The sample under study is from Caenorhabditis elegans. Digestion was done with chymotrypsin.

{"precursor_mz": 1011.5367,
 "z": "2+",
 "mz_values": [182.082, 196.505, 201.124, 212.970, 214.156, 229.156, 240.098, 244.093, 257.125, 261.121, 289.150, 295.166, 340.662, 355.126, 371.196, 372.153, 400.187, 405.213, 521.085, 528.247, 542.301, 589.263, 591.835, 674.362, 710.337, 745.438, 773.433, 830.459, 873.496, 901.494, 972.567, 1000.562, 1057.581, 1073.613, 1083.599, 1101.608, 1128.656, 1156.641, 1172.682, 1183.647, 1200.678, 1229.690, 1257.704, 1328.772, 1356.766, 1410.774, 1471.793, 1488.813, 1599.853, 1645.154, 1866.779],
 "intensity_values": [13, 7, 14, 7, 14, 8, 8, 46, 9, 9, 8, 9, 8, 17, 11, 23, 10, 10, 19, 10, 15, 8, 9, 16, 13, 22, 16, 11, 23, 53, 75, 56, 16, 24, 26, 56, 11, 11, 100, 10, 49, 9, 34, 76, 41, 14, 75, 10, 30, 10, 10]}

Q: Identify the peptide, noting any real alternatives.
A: FLREQVGAVTVGVDQQLY (firm)

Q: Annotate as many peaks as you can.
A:
y(1)+	182.082
VT internal	201.124
DQ internal	244.093
QQ internal	257.125
y(2)+	295.166
VGVD internal	371.196
DQQ internal	372.153
GVDQ internal	400.187
y(3)-H2O+	405.213
b(10)-H2O++	542.301
b(11)-H2O++	591.835
b(5)+	674.362
a(6)+	745.438
b(6)+	773.433
b(7)+	830.459
a(8)+	873.496
b(8)+	901.494
a(9)+	972.567
b(9)+	1000.562
a(10)+	1073.613
b(10)-H2O+	1083.599
b(10)+	1101.608
a(11)+	1172.682
b(11)-NH3+	1183.647
b(11)+	1200.678
b(12)+	1257.704
a(13)+	1328.772
b(13)+	1356.766
b(14)+	1471.793
b(15)+	1599.853